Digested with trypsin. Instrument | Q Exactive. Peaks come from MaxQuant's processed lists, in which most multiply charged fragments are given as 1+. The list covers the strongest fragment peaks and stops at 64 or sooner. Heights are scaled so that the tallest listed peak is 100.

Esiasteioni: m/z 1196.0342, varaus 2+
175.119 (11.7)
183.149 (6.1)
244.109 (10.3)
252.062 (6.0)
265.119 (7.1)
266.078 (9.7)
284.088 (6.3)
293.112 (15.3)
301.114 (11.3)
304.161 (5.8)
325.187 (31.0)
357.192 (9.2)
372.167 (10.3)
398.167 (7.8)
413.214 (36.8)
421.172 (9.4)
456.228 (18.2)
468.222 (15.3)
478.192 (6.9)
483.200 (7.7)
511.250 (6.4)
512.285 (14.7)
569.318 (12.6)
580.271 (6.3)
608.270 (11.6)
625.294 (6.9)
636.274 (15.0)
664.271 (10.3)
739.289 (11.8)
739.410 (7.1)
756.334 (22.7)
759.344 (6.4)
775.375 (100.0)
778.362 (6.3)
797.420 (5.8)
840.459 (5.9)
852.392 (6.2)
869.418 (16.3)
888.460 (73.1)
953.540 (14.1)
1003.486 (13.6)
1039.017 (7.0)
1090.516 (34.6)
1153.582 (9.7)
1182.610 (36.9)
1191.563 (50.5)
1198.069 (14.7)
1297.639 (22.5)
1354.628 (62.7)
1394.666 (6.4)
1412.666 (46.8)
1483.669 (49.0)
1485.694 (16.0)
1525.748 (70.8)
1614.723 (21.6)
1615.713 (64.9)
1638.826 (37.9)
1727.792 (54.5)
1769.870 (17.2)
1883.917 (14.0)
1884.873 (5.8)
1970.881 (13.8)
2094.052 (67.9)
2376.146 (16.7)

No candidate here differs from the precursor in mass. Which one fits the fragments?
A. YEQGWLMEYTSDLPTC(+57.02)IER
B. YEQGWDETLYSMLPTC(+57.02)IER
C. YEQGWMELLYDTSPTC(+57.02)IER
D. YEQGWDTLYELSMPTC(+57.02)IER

YEQGWLMEYTSDLPTC(+57.02)IER, labeled A. Count of matched b and y ions: 16 for A, 10 for B, 10 for C and 9 for D.

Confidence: confident, 99%
Peak identities: y1 = 175.119 | internal-GW = 244.109 | a2 = 265.119 | b2 = 293.112 | y2 = 304.161 | internal-GWL = 357.192 | internal-QGW = 372.167 | b3 = 421.172 | b4 = 478.192 | a5 = 636.274 | b5 = 664.271 | b6-H2O = 759.344 | y6 = 775.375 | y7 = 888.460 | y8 = 1003.486 | y9 = 1090.516 | y10 = 1191.563 | y11 = 1354.628 | y12 = 1483.669 | y13 = 1614.723 | y14 = 1727.792 | y16 = 1970.881